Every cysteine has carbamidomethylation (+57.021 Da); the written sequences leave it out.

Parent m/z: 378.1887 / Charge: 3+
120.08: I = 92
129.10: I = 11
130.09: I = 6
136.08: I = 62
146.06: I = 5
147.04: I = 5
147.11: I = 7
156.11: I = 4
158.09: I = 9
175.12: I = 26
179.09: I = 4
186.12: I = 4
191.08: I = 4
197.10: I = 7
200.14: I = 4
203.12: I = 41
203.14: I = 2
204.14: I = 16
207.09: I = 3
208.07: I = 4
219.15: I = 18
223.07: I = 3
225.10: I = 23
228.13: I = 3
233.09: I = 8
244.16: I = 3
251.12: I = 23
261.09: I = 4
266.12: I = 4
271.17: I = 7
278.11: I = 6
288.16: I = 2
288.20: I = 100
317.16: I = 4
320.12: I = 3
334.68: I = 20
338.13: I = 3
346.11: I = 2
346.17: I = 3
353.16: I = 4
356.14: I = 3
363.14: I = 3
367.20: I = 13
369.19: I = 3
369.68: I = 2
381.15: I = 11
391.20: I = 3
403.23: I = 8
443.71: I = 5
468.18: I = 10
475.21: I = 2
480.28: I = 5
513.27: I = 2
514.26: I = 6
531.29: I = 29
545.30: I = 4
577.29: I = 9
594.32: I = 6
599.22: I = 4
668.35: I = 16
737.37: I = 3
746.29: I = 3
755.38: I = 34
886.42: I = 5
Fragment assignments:
F immonium 120.08
y1-NH3 158.09
y1 175.12
SH-CO internal 197.10
SH-H2O internal 207.09
a2 219.15
SH internal 225.10
HQ internal 266.12
y2-NH3 271.17
y2 288.20
y5++ 334.68
MSH-H2O internal 338.13
SHQ internal 353.16
MSH internal 356.14
y6-H2O++ 369.19
y6-NH3++ 369.68
HQD internal 381.15
y3 403.23
y7++ 443.71
SHQD internal 468.18
y4-H2O 513.27
y4-NH3 514.26
y4 531.29
y5 668.35
y6-H2O 737.37
y6 755.38
y7 886.42
ID: VFMSHQDLR (99%)
PTMs: none
Molecular formula: C49H77N15O14S
Error: -4.6 ppm
Explained intensity: 61%
Cleavages seen: 7 of 8
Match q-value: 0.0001
Protein: Histone-lysine N-methyltransferase EHMT1 (Ehmt1, Q5DW34)
Species: Mus musculus
Observed mass: 1131.544 Da

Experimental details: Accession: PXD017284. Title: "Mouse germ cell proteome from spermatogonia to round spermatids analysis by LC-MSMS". organism=Mus musculus. The sample: material: male germ cells; fraction: fraction 3. Protein digestion was performed with trypsin. Mass spectrometer: Q Exactive HF. Fragmentation method: HCD.